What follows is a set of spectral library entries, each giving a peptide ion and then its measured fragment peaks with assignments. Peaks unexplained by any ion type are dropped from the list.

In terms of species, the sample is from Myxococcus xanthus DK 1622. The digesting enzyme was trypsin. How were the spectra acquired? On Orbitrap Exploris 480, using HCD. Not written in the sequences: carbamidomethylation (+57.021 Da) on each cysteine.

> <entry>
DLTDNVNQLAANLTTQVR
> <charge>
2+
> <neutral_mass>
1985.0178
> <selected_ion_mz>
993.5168
# M/Z	Height	assignment
274.186	10	y2
330.167	6	b3
331.125	11	internal TDN
402.243	7	y3
445.195	5	b4
503.298	19	y4
542.206	9	b5-NH3
559.237	13	b5
604.340	33	y5
640.305	8	b6-H2O
641.279	19	b6-NH3
658.306	35	b6
717.426	17	y6
755.328	8	b7-NH3
772.353	7	b7
831.472	42	y7
882.408	4	b8-H2O
883.381	8	b8-NH3
900.413	17	b8
902.504	69	y8
973.544	100	y9
984.494	12	p-H2O++
995.485	6	b9-H2O
996.468	14	b9-NH3
1013.489	11	b9
1066.522	6	b10-H2O
1067.508	10	b10-NH3
1086.633	49	y10
1138.551	5	b11-NH3
1155.564	5	b11
1197.679	6	y11-NH3
1214.689	31	y11
1311.714	15	y12-NH3
1328.726	94	y12
1382.683	5	b13
1427.798	18	y13
1541.832	5	y14
Probability correct: 0.99

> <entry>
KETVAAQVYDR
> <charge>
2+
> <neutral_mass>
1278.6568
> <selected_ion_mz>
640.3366
# M/Z	Height	assignment
631.329	27	p-H2O++
680.340	16	y5
751.370	14	y6
805.384	100	y7-NH3
822.417	33	y7
921.472	21	y8
1022.530	40	y9
1151.570	46	y10
Probability correct: 0.99